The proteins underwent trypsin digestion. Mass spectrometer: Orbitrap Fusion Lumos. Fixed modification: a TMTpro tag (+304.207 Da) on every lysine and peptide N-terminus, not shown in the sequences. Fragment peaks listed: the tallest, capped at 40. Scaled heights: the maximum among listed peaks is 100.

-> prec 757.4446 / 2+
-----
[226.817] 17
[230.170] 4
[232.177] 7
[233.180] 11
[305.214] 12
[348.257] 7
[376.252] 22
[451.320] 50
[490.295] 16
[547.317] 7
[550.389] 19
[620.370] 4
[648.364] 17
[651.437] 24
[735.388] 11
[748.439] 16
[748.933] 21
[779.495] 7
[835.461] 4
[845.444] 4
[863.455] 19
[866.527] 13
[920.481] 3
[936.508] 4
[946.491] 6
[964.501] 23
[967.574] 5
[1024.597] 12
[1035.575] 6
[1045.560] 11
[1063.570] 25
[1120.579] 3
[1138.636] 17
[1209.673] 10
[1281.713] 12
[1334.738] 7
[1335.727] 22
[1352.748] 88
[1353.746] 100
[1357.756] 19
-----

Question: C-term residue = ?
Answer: Lysine, K.

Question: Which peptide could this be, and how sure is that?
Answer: ANGTSQTVK (0.99)

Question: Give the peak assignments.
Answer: y1 (451.320), y2 (550.389), y3 (651.437), y4 (779.495), y5 (866.527), y6 (967.574), y7 (1024.597), y8 (1138.636), b1 (376.252), b2 (490.295), b3 (547.317), b4 (648.364), b6 (863.455), b7 (964.501), b8 (1063.570), b6-H2O (845.444), b7-H2O (946.491), b8-H2O (1045.560), a1 (348.257), a4 (620.370), a6 (835.461), a7 (936.508), a8 (1035.575), precursor-H2O^2 (748.439), precursor-NH3^2 (748.933), intact tag (305.214)

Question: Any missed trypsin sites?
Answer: None.